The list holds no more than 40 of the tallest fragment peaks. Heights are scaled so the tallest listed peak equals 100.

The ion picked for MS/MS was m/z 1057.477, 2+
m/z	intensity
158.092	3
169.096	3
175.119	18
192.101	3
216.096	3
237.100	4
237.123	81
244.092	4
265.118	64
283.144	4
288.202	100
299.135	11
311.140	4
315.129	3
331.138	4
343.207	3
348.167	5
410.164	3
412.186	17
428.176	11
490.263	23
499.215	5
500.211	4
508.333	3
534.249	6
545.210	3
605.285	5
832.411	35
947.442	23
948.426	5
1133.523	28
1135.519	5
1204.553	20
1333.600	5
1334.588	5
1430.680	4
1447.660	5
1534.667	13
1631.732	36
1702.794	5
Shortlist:
  TYFAPSNEAWDNLDSDIR - 99%
Formula: C93H132N24O33
Intensity explained: 90%
Bonds covered: 14 of 17
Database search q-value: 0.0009
From protein: Periostin (POSTN, Q15063)
Protein positions: 133-150
Precursor neutral mass: 2112.939 Da
Specificity: one end was not made by the enzyme
Marked peaks:
158.092	3	y1-NH3
169.096	3	int AP
175.119	18	y1
192.101	3	?
216.096	3	int NE-CO
237.100	4	?
237.123	81	a2
244.092	4	int NE
265.118	64	b2
283.144	4	int YF-CO
288.202	100	y2
299.135	11	int PSN
311.140	4	int YF
315.129	3	int NEA
331.138	4	?
343.207	3	?
348.167	5	?
410.164	3	?
412.186	17	b3
428.176	11	int PSNE
490.263	23	y4
499.215	5	int PSNEA
500.211	4	?
508.333	3	?
534.249	6	?
545.210	3	?
605.285	5	y5
832.411	35	y7
947.442	23	y8
948.426	5	?
1133.523	28	y9
1135.519	5	?
1204.553	20	y10
1333.600	5	y11
1334.588	5	?
1430.680	4	?
1447.660	5	y12
1534.667	13	y13
1631.732	36	y14
1702.794	5	y15

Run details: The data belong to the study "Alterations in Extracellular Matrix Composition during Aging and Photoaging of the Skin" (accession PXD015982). Organism: Homo sapiens. Recorded for this sample: material: skin, inner arm (sun-protected). Protease used: trypsin. Acquisition was done on LTQ Orbitrap Velos.